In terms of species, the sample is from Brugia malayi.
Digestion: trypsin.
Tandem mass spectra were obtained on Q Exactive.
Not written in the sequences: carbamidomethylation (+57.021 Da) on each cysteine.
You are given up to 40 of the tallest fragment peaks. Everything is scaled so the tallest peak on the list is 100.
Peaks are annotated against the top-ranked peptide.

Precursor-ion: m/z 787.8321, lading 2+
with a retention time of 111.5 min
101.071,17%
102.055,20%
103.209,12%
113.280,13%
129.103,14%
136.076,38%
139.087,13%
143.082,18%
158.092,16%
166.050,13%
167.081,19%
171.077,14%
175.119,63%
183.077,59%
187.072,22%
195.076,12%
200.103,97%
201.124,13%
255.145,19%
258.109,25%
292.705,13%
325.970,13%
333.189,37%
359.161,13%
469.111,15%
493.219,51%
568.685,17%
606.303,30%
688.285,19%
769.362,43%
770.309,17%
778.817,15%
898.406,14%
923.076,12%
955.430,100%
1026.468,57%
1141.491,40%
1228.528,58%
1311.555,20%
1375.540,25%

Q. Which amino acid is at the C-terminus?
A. Arginine [R].

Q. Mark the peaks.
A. y1 = 175.119, y3 = 333.189, y4 = 493.219, y5 = 606.303, y6 = 769.362, y7 = 898.406, y8 = 955.430, y9 = 1026.468, y10 = 1141.491, y11 = 1228.528, y12++ = 688.285, b2 = 200.103, y1-NH3 = 158.092, b2-NH3 = 183.077, internal DA = 187.072, internal AGE = 258.109, immonium Q = 101.071, immonium E = 102.055, immonium Y = 136.076

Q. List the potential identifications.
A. AQM(ox)SDAGEYICSAR
Match confidence: almost certain, 99%
Runners-up: none in contention